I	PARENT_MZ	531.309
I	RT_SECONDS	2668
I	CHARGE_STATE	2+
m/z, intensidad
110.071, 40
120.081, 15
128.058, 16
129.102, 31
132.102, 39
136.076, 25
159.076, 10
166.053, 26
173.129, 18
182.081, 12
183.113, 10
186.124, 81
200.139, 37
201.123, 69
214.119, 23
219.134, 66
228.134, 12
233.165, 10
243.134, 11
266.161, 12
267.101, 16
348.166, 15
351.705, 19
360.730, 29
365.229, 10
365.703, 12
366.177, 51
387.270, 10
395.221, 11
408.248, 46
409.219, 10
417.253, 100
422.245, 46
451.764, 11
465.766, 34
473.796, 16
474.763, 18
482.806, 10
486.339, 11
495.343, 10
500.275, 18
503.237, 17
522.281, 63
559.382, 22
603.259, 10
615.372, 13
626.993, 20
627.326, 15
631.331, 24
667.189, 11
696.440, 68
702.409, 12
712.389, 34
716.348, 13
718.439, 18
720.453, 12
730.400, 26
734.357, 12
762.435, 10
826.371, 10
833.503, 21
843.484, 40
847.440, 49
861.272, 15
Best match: DIHHKVLSL
ID confidence: near certain, 99%
Not ruled out: n/a
PTMs: none
Molecular formula: C48H80N14O13
Calculated mass: 1060.6029 Da
Matched intensity: 51%
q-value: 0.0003
Protein's organism: Homo sapiens
Residues whose order the peaks leave open: none
Annotation: 110.071: imm(H), 132.102: y1, 201.123: a2, 219.134: y2, 266.161: internal HK, 348.166: b3-H2O, 365.229: internal HKV, 365.703: b6²⁺, 366.177: b3, 408.248: y7-H2O²⁺, 417.253: y7²⁺, 422.245: b7²⁺, 465.766: b8²⁺, 473.796: y8²⁺, 503.237: b4, 559.382: y5, 631.331: b5, 696.440: y6, 702.409: a6, 712.389: b6-H2O, 730.400: b6, 833.503: y7, 843.484: b7

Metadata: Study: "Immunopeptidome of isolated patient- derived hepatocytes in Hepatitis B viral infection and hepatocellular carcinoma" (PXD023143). Sample origin: Homo sapiens. Conditions of this sample: extract: HLA-I bound peptides (immunoprecipitation). No digest: the peptides were measured without adding a protease. The instrument in this experiment was Orbitrap Fusion Lumos; ions were fragmented by HCD.